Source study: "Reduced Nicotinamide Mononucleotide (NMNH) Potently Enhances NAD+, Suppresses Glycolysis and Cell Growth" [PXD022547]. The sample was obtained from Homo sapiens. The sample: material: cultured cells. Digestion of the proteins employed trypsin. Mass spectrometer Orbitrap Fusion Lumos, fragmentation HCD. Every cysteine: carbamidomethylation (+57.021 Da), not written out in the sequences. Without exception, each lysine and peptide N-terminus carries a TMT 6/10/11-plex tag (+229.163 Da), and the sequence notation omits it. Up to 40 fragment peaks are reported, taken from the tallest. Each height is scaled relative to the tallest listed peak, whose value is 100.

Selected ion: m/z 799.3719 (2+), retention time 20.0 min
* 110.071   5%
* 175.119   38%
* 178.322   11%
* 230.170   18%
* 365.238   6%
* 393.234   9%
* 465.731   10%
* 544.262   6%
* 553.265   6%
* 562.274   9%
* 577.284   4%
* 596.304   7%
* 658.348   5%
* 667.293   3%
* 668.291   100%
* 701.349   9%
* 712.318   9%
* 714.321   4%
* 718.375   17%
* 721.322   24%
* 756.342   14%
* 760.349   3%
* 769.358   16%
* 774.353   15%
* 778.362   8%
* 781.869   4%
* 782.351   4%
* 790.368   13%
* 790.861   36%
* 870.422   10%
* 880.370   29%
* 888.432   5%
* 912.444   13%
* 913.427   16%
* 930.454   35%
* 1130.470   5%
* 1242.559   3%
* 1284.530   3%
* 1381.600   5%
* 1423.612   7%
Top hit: YCDPDSYHRR
Match confidence: almost certain, 99%
Modified residues: only the fixed ones
Calculated monoisotopic mass: 1596.7306 Da
Mass error: -0.9 ppm
Bond coverage: 6 of 9
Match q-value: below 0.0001
Protein's organism: Homo sapiens
Precursor neutral mass: 1596.729 Da
Order not shown by the fragments: P4-D5, S6-Y7, H8-R9
Ions assigned: 110.071 [immonium H] | 175.119 [y1] | 230.170 [whole tag] | 365.238 [a1] | 393.234 [b1] | 465.731 [y7++] | 544.262 [int SYHR] | 553.265 [b2] | 668.291 [b3] | 701.349 [y5-NH3] | 712.318 [b9++] | 718.375 [y5] | 756.342 [int PDSYHR] | 790.368 [precursor-H2O++] | 790.861 [precursor-NH3++] | 880.370 [b5] | 912.444 [y7-H2O] | 913.427 [y7-NH3] | 930.454 [y7] | 1130.470 [b7]